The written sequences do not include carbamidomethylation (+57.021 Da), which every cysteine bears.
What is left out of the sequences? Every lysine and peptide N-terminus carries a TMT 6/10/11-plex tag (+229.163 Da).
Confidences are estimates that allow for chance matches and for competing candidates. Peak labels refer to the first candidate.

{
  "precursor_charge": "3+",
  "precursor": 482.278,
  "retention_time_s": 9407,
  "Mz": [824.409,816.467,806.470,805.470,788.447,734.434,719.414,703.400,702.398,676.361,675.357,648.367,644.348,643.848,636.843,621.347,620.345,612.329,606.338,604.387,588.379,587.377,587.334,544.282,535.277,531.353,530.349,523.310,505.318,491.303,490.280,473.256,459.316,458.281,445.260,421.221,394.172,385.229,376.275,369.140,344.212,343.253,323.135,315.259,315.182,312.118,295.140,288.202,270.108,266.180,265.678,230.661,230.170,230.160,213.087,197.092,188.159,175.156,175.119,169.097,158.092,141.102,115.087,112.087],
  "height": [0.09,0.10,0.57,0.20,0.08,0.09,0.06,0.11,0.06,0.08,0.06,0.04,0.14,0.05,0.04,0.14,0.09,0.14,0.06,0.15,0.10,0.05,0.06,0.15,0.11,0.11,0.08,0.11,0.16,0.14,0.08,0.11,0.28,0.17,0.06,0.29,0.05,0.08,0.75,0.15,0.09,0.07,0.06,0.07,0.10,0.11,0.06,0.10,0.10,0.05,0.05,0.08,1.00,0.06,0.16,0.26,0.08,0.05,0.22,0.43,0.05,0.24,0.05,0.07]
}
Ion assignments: 376.275 y1; 491.303 y2; 604.387 y3; 719.414 y4; 816.467 y5; 344.212 b1; 473.256 b2; 315.182 b3²⁺; 421.221 b5²⁺; 535.277 b7²⁺; 612.329 b3-NH3; 824.409 b5-NH3; 445.260 a2; 112.087 imm(R-NH3); 230.170 tag ion
Suggested sequence: NERPDLDK
Certainty: high, 99%
Modified residues: only the fixed ones
Molecular formula: C56[13C]8H107N15[15N]2O20
Calculated mass: 1443.8087 Da
Explained intensity: 36%
Taxon: Chlamydomonas reinhardtii
Measured neutral mass: 1443.812 Da
Residues whose order the peaks leave open: none

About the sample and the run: The sample was prepared from Chlamydomonas reinhardtii. The study asks how the kinase CDKL5 (LF5) is activated by LF2 and how its loss changes cilia in Chlamydomonas. Purified flagella from wild type and lf5 mutant cells, along with CDKL5 mutant and rescued strains, were compared by TMT-labelled proteomics and phosphoproteomics. Each run holds a TMT mix of several strains. Sample conditions: method: TMT 6-plex, Q Exactive Plus. The peptides result from digestion with trypsin. Fragmented using HCD.